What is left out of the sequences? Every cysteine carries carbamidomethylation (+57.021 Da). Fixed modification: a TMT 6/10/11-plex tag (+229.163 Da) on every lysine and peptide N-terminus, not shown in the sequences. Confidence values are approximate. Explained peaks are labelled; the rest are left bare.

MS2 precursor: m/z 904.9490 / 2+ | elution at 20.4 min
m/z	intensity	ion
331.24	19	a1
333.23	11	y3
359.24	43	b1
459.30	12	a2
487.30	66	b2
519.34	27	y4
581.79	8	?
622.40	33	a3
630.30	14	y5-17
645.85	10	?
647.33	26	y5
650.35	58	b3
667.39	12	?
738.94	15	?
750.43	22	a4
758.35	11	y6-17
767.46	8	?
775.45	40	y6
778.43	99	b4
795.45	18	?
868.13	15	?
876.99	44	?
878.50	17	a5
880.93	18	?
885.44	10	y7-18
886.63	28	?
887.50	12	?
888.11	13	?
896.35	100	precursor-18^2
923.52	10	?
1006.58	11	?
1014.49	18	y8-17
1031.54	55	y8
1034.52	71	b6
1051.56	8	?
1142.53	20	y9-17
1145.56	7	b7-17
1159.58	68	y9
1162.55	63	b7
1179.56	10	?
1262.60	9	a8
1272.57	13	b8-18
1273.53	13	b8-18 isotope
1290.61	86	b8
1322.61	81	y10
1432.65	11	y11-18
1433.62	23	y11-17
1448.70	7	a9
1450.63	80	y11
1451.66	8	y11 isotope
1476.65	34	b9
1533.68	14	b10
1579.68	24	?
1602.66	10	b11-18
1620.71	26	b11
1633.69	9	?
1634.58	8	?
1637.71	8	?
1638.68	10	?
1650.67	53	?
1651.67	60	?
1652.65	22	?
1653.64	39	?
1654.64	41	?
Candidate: EQYQQQQQWGSR(me)
Est. probability: 90%
Other contenders: none in contention
Monoisotopic mass: 1807.8804 Da; Precursor error: +1.7 ppm; Intensity explained: 72%; Bonds covered: 10 of 11

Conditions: Sampled organism(s): Homo sapiens. The sample: run type: fraction series; strain: Jurkat; material: cells; health: T-cell acute lymphoblastic leukemia cell line; time: 4 hours; tmt channels: vehicle (DMSO) x3, ALV1 1 µM, ALV2 1 µM; fraction: 3. Protease for the digest: trypsin. The measurements used Orbitrap Fusion Lumos as the mass spectrometer and CID for fragmentation. MS2 resolution: low (0.5 m/z tolerance).